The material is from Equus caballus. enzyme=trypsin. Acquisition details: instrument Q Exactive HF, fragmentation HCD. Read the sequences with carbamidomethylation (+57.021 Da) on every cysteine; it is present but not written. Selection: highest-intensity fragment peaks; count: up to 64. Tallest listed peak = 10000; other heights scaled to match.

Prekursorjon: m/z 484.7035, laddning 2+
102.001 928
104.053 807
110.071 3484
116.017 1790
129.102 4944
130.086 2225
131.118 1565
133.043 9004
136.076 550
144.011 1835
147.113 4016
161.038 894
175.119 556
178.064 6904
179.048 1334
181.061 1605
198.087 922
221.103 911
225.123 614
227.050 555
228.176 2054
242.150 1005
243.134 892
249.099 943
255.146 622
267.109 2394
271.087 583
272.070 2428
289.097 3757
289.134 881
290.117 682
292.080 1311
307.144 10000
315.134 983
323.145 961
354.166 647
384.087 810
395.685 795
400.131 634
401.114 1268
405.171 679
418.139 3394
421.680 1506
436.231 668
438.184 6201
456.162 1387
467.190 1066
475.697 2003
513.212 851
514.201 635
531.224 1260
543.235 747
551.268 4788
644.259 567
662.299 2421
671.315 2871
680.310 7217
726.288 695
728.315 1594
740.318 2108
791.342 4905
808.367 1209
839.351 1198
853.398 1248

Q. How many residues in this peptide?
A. Residues: 7.

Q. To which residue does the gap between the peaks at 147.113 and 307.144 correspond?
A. Spacing 160.031 -> cysteine (C) with carbamidomethylation, residue mass 160.031.

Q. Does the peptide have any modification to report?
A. No, there is none to report.

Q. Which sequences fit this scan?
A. CQELMCK
Probability: 99%

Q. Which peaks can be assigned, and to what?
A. immonium M at 104.053; y1-H2O at 129.102; y1-NH3 at 130.086; a1 at 133.043; y1 at 147.113; int(EL-H2O) at 225.123; int(EL) at 243.134; b2-H2O at 271.087; b2-NH3 at 272.070; b2 at 289.097; y2-H2O at 289.134; y2-NH3 at 290.117; int(MC) at 292.080; y2 at 307.144; y6-H2O^2 at 395.685; b3-H2O at 400.131; b3-NH3 at 401.114; b3 at 418.139; y3 at 438.184; p-H2O^2 at 475.697; b4-H2O at 513.212; b4-NH3 at 514.201; b4 at 531.224; y4 at 551.268; b5-H2O at 644.259; y5-H2O at 662.299; y5 at 680.310; y6-NH3 at 791.342; y6 at 808.367

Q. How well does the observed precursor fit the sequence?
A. m/z calculated: 484.7035. Resulting error: -0.1 ppm.

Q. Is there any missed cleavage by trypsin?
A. No site was missed.